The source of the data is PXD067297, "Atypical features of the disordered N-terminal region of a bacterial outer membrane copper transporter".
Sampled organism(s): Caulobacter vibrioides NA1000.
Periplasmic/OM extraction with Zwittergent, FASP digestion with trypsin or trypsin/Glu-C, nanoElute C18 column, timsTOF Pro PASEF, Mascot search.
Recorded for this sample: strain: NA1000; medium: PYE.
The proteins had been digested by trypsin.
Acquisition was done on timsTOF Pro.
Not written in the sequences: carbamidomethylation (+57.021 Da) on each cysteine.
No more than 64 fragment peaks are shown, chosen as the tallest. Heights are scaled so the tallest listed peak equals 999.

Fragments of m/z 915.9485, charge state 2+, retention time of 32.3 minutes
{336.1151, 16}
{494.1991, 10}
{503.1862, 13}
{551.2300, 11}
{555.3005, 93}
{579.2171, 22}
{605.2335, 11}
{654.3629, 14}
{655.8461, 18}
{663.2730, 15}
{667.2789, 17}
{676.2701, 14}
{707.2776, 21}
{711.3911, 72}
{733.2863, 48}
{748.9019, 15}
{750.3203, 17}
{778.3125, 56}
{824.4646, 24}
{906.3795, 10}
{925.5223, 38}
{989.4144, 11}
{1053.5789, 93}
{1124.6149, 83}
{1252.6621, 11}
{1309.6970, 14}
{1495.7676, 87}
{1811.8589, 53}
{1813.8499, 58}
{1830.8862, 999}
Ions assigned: b3 at 336.1151 | y5 at 555.3005 | b5 at 579.2171 | y6 at 654.3629 | b6 at 707.2776 | y7 at 711.3911 | a7 at 750.3203 | b7 at 778.3125 | y8 at 824.4646 | b9 at 906.3795 | y9 at 925.5223 | b10-H2O at 989.4144 | y11 at 1053.5789 | y12 at 1124.6149 | y13 at 1252.6621 | y14 at 1309.6970 | y15 at 1495.7676 | p at 1830.8862
Candidates, best first: {"GYDWGQAGATLGVSHVGR": "confident, 99%"}
Mods: none
Calculated mass: 1829.8809 Da
Organism: Caulobacter vibrioides
Neutral mass: 1829.882 Da
Order not fixed by the main ion series: G1-D3, G8-A9, S14-R18